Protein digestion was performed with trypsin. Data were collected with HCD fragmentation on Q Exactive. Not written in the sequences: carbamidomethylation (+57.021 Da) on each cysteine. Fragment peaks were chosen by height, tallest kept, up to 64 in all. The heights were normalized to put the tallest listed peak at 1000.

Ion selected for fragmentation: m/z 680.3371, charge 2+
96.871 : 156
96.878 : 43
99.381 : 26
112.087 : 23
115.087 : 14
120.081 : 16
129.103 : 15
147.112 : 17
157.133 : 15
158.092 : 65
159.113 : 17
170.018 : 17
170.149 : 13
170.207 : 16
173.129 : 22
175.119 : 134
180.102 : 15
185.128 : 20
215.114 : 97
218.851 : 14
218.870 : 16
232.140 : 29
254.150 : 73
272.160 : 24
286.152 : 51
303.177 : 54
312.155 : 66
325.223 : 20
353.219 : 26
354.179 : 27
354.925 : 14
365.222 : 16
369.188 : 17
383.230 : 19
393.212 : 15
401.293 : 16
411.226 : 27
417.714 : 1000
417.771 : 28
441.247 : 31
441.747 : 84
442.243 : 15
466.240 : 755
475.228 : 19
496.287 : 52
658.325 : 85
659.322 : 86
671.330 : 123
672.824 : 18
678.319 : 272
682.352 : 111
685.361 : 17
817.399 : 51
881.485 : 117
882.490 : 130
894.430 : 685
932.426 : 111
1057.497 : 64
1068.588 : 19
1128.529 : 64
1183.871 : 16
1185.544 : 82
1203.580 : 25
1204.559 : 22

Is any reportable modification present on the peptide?
Yes. Present: cyclisation to pyroglutamate on the N-terminus.

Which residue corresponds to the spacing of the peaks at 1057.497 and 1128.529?
The spacing of 71.032 matches alanine (A), whose residue mass is 71.037.

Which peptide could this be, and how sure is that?
* [-17.0265]-QVTVDRPDYAGR (99%)

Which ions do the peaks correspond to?
175.12: y1 | 232.14: y2 | 303.18: y3 | 466.24: y4 | 678.32: y6 | 417.71: y7(2+) | 475.23: y8(2+) | 312.16: b3 | 411.23: b4 | 682.35: b6 | 894.43: b8 | 1057.50: b9 | 1128.53: b10 | 1185.54: b11 | 158.09: y1-NH3 | 215.11: y2-NH3 | 286.15: y3-NH3 | 817.40: y7-NH3 | 932.43: y8-NH3 | 393.21: b4-H2O | 383.23: a4 | 671.33: parent-H2O(2+) | 369.19: int(DRP) | 112.09: imm R-NH3